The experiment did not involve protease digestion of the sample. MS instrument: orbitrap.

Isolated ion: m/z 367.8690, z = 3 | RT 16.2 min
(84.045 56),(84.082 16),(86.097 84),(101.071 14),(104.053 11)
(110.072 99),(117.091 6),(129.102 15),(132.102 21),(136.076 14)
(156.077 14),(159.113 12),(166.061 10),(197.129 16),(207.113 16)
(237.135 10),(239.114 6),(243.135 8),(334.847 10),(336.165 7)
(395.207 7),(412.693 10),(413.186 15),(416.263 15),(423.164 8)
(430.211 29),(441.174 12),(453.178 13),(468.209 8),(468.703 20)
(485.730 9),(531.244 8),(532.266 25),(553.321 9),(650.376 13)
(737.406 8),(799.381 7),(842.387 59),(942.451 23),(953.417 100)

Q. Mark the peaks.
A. 84.045: imm(Q-NH3), 86.097: imm(L/I), 101.071: imm(Q), 110.072: imm(H), 132.102: y1, 237.135: b2, 334.847: y8+++, 416.263: y3, 553.321: y4, 650.376: y5, 737.406: y6

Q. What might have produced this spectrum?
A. VHQSPHQRL
Confidence: firm